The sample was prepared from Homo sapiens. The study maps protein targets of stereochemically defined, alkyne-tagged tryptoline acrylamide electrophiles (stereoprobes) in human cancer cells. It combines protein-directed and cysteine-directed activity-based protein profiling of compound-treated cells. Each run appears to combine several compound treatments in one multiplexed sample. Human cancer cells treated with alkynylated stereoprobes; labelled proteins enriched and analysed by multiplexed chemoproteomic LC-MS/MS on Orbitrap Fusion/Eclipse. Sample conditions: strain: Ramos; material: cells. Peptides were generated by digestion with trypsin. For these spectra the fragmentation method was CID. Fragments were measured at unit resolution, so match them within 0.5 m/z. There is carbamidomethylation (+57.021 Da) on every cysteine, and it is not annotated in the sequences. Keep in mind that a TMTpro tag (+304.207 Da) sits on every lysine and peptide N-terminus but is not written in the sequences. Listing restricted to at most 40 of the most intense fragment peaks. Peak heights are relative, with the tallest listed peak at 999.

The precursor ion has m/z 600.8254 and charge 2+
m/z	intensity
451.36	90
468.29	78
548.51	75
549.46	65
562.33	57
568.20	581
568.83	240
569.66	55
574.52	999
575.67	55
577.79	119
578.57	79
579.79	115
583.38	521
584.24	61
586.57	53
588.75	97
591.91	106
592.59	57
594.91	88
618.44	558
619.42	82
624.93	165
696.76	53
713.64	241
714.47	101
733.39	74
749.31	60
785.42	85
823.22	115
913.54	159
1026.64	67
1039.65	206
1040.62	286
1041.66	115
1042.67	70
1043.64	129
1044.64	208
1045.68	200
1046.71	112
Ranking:
  YDMAQLR, 99%
Formula: C46[13C]7H86N12[15N]2O15S
Precursor error: +5.8 ppm
Explained intensity: 28%
Bonds covered: 6 of 6
Measured neutral mass: 1199.636 Da
What each peak is: {"468.29": "b1", "583.38": "b2", "584.24": "b2 M+1", "591.91": "p-H2O^2", "618.44": "y5", "619.42": "y5 M+1", "714.47": "b3", "733.39": "y6", "785.42": "b4", "913.54": "b5", "1026.64": "b6"}